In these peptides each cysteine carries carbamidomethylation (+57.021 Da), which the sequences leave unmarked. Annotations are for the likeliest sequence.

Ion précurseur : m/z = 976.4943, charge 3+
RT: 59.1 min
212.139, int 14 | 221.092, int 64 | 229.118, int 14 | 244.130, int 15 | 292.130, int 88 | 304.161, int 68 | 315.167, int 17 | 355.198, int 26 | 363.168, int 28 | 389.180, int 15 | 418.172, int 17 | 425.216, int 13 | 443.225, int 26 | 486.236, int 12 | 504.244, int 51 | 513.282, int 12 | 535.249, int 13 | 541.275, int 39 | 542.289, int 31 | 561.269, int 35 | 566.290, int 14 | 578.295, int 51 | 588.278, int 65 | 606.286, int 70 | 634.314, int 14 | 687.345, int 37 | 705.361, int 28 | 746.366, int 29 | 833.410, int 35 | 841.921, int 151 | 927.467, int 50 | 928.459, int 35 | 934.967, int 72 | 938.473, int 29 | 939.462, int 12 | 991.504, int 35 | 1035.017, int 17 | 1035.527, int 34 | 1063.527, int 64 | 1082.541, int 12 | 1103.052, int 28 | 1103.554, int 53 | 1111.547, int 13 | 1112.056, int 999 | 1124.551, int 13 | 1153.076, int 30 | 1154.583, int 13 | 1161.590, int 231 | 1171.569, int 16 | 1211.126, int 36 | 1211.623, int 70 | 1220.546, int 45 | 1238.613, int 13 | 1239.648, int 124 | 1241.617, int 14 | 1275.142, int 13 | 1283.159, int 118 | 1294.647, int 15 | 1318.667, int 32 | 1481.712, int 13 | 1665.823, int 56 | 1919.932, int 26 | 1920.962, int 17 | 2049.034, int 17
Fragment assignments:
304.161  y2 +ER
504.244  y4 +AE
746.366  y6 +LE
841.921  y14²⁺
934.967  y15²⁺ +W
991.504  y16²⁺ +L
1035.017  y17²⁺ +S
1063.527  y18²⁺ +G
1112.056  y19²⁺ +P
1161.590  y20²⁺ +V
1211.126  y21²⁺ +V
1239.648  y22²⁺ +G
1283.159  y23²⁺ +S
1318.667  y24²⁺ +A
221.092  b2 +YG
292.130  b3 +A
363.168  b4 +A
606.286  b7 +SGV
705.361  b8 +V
486.236  y4-H2O
1481.712  y12-NH3
1665.823  y14-NH3
833.410  y14-NH3²⁺
1103.052  y19-H2O²⁺
1103.554  y19-NH3²⁺
1153.076  y20-NH3²⁺
588.278  b7-H2O
687.345  b8-H2O
928.459  b11-H2O
1082.541  b21-H2O²⁺
578.295  a7
244.130  int SGV
315.167  int ASGV
355.198  int PGSL
541.275  int PGSLW
1035.527  y17²⁺ M+1
1211.623  y21²⁺ M+1
Sequence: YGAASGVVPGSLWPSPEQLRELEAEER (0.99)
Modified residues: none
Molecular formula: C129H199N35O43
Calculated mass: 2926.4461 Da
Share of listed intensity explained: 85%
Bonds covered: 15 of 26
Source protein: Large ribosomal subunit protein mL64 (GADD45GIP1, Q8TAE8)
Position in protein: 64-90
Species: Homo sapiens

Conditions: The sample is from Homo sapiens. The protein sample was treated with trypsin for digestion. Setup: Q Exactive HF, HCD.